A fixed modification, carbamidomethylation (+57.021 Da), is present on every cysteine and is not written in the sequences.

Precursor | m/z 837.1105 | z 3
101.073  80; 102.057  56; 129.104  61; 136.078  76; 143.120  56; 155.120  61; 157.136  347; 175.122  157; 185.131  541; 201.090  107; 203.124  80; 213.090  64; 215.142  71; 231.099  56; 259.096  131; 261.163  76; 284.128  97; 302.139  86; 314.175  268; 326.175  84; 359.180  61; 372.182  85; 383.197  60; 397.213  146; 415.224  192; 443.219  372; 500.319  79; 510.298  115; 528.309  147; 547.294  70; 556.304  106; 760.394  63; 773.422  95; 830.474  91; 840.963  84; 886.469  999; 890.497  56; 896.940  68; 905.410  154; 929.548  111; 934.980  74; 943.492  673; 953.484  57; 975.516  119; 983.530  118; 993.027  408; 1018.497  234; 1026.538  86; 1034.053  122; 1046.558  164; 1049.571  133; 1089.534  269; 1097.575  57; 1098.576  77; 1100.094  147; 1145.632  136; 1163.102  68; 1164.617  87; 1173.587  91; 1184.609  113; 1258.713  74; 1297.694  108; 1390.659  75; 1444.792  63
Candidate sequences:
#1 LAEETGEVAQAILSAGNSSGSVYKK - fairly high
Modified residues: none
Explained intensity: 32%
Protein: Uncharacterized protein (BTBSAS_50128, A0A1D2KK11)
Position in protein: 26-50
Taxon: Brochothrix thermosphacta
Neutral mass: 2508.310 Da
Assignments:
m/z 185.131: b2
m/z 443.219: b4
m/z 157.136: a2
m/z 314.175: b3
m/z 415.224: a4
m/z 1034.053: y21^2
m/z 983.530: y20^2
m/z 1184.609: y12
m/z 1297.694: y13
m/z 1173.587: b24-NH3^2
m/z 1026.538: y10
m/z 840.963: y17^2
m/z 101.073: immonium Q
m/z 1098.576: y22^2
m/z 136.078: immonium Y
m/z 1163.102: y23^2
m/z 129.104: y1-H2O
m/z 1097.575: y11
m/z 890.497: y18^2
m/z 102.057: immonium E
Looks chimeric with: GLIDSVALNEDGSIDR, charge 2, m/z 837.43; its peaks: y1 175.122, y5 547.294, y8 905.410, y9 1018.497, y10 1089.534, y13 1390.659

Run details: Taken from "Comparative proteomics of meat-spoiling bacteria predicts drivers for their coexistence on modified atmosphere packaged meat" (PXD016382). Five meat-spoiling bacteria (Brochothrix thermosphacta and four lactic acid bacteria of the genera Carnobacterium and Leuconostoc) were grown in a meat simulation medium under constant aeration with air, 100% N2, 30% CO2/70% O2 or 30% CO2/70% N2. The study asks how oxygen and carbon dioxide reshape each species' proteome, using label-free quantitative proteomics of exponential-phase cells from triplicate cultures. Recorded for this sample: material: bacterial cells; medium: meat simulation medium; time: exponential growth phase. Proteolytic enzyme: trypsin. Fragment spectra were generated by HCD and measured on Q Exactive HF-X.